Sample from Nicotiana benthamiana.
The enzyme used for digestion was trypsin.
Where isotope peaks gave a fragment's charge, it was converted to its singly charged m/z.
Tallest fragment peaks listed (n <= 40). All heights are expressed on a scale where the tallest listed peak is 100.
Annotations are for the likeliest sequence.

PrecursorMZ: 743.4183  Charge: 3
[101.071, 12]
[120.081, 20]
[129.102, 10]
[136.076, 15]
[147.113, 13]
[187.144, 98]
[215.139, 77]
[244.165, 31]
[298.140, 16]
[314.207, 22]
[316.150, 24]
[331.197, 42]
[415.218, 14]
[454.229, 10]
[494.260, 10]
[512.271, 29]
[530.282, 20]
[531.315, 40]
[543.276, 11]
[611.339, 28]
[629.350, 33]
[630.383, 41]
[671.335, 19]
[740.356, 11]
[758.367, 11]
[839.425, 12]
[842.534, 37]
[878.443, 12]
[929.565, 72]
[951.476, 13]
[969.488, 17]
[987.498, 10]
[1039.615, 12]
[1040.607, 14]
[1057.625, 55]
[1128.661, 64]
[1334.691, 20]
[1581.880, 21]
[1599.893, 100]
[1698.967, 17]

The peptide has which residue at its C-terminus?
Lysine (K)

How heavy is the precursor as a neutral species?
2227.233 Da, found by subtracting 1.00728 from the m/z and multiplying the difference by 3.

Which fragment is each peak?
101.071 immonium Q, 129.102 y(1)-H2O, 147.113 y(1), 187.144 a(2), 215.139 b(2), 244.165 y(2), 298.140 internal VSE-H2O, 314.207 b(3), 316.150 internal VSE, 331.197 y(3), 415.218 internal VSEV, 512.271 b(5)-H2O, 530.282 b(5), 531.315 y(5), 543.276 internal PSSSIA, 611.339 b(6)-H2O, 629.350 b(6), 630.383 y(6), 842.534 y(8), 929.565 y(9), 969.488 b(10)-H2O, 987.498 b(10), 1039.615 y(10)-H2O, 1040.607 y(10)-NH3, 1057.625 y(10), 1128.661 y(11), 1581.880 y(16)-H2O, 1599.893 y(16), 1698.967 y(17)

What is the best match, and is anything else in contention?
#1 TIVSEVPSSSIAQSVLVSISPK [99%]